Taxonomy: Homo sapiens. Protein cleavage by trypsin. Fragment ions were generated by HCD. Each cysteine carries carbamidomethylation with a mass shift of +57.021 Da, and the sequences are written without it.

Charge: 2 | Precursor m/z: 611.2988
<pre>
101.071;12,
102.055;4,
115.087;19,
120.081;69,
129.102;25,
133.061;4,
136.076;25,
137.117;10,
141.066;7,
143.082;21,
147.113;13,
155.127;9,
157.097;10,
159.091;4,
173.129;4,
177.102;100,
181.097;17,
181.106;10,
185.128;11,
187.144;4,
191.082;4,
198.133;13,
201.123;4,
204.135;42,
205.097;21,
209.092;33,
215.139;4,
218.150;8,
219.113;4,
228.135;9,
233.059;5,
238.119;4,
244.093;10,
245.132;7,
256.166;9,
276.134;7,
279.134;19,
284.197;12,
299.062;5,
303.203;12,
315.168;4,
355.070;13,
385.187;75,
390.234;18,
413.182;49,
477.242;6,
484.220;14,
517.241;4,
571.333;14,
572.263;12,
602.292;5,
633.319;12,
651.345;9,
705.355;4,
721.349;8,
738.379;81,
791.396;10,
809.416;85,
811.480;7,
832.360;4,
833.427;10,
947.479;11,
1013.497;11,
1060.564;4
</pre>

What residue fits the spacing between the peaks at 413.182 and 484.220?
Gap 71.038: alanine (A), residue mass 71.037.

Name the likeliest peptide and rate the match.
[Gln->pyro-Glu]-QPGFASNFSVGK
Probability: 0.99
Other possibilities: none close

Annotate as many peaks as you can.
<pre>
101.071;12 imm. Q,
102.055;4 n/a,
115.087;19 n/a,
120.081;69 imm. F,
129.102;25 y1-18,
133.061;4 n/a,
136.076;25 n/a,
137.117;10 n/a,
141.066;7 n/a,
143.082;21 n/a,
147.113;13 y1,
155.127;9 n/a,
157.097;10 int(VG),
159.091;4 n/a,
173.129;4 n/a,
177.102;100 int(GF-28),
181.097;17 a2,
181.106;10 n/a,
185.128;11 n/a,
187.144;4 n/a,
191.082;4 b2-18,
198.133;13 n/a,
201.123;4 n/a,
204.135;42 y2,
205.097;21 int(GF),
209.092;33 b2,
215.139;4 n/a,
218.150;8 n/a,
219.113;4 int(FA),
228.135;9 n/a,
233.059;5 n/a,
238.119;4 a3,
244.093;10 n/a,
245.132;7 n/a,
256.166;9 n/a,
276.134;7 int(GFA),
279.134;19 n/a,
284.197;12 n/a,
299.062;5 n/a,
303.203;12 y3,
315.168;4 n/a,
355.070;13 n/a,
385.187;75 a4,
390.234;18 y4,
413.182;49 b4,
477.242;6 n/a,
484.220;14 b5,
517.241;4 n/a,
571.333;14 n/a,
572.263;12 n/a,
602.292;5 precursor-18^2+,
633.319;12 n/a,
651.345;9 y6,
705.355;4 n/a,
721.349;8 y7-17,
738.379;81 y7,
791.396;10 n/a,
809.416;85 y8,
811.480;7 n/a,
832.360;4 b8,
833.427;10 n/a,
947.479;11 n/a,
1013.497;11 y10,
1060.564;4 n/a
</pre>

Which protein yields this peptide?
Tudor domain-containing protein 7 (TDRD7, Q8NHU6), residues 125 to 136.

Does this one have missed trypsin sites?
There are none.